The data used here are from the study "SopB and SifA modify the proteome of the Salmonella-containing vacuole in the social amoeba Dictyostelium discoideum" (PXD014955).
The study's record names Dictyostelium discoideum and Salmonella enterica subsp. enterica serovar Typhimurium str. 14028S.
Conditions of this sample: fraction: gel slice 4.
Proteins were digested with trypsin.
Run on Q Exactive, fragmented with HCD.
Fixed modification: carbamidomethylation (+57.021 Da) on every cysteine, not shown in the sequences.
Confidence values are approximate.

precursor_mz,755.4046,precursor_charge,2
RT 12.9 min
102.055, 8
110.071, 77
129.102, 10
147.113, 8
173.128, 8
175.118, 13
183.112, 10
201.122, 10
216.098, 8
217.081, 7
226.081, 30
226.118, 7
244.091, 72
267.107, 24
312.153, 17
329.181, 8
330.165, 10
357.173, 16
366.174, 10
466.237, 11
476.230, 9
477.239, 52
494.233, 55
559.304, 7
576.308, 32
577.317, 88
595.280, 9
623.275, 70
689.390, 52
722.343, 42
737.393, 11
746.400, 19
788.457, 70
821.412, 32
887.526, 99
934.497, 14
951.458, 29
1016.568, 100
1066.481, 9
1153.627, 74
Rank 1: [Formyl]-SQIHEVVLVGGSTR 80%; else S[Formyl]QIHEVVLVGGSTR 10%
Organism: Dictyostelium discoideum
Precursor neutral mass: 1508.795 Da
Peaks accounted for (first sequence): immonium E at 102.055 | immonium H at 110.071 | y1+ at 175.118 | a2+ at 216.098 | b2-H2O+ at 226.081 | b2+ at 244.091 | internal HE at 267.107 | a3+ at 329.181 | b3+ at 357.173 | internal HEV at 366.174 | a4+ at 466.237 | y5+ at 477.239 | b4+ at 494.233 | y6+ at 576.308 | y11++ at 577.317 | a5+ at 595.280 | b5+ at 623.275 | y7+ at 689.390 | b6+ at 722.343 | precursor-H2O++ at 746.400 | y8+ at 788.457 | b7+ at 821.412 | y9+ at 887.526 | b8+ at 934.497 | y10+ at 1016.568 | y11+ at 1153.627